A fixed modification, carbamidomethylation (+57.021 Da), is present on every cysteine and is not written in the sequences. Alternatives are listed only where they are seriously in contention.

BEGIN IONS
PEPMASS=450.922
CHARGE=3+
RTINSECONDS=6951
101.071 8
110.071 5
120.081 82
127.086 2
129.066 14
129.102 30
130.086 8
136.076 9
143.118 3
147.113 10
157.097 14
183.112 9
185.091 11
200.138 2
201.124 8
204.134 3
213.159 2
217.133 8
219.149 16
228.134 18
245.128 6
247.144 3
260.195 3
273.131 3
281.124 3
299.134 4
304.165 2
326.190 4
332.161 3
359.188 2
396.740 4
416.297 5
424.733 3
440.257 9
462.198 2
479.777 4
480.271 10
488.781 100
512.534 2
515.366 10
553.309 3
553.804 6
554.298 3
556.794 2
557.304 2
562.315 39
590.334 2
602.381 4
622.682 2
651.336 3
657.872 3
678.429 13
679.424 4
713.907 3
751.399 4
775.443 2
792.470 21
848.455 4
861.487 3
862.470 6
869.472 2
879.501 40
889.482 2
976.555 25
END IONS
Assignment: AGVFPSNYVRLK [99%]
Mods: none
Formula: C63H99N17O16
Monoisotopic mass: 1349.7456 Da
Protein: Intersectin-1 (ITSN1, Q15811)
Location: 1047-1058
Taxon: Homo sapiens
Precursor neutral mass: 1349.744 Da
Matched peaks: 147.113 y1, 260.195 y2, 416.297 y3, 515.366 y4, 678.429 y5, 792.470 y6, 396.740 y6^2, 879.501 y7, 440.257 y7^2, 976.555 y8, 488.781 y8^2, 562.315 y9^2, 129.066 b2, 228.134 b3, 129.102 y1-H2O, 130.086 y1-NH3, 775.443 y6-NH3, 861.487 y7-H2O, 862.470 y7-NH3, 479.777 y8-H2O^2, 480.271 y8-NH3^2, 553.309 y9-H2O^2, 553.804 y9-NH3^2, 101.071 a2, 200.138 a3, 157.097 int GV, 185.091 int PS, 217.133 int FP-CO, 219.149 int VF-CO, 245.128 int FP, 247.144 int VF, 281.124 int PSN-H2O, 299.134 int PSN, 304.165 int GVF, 332.161 int FPS, 462.198 int PSNY, 120.081 Imm-F, 136.076 Imm-Y

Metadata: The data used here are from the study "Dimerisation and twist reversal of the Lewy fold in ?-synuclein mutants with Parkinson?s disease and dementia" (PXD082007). Origin (species): Homo sapiens. Recorded for this sample: material: brain; extract: sarkosyl-insoluble fraction; method: label-free LC-MS/MS, Q Exactive Plus. Protein digestion was performed with trypsin. The method of fragmentation was HCD.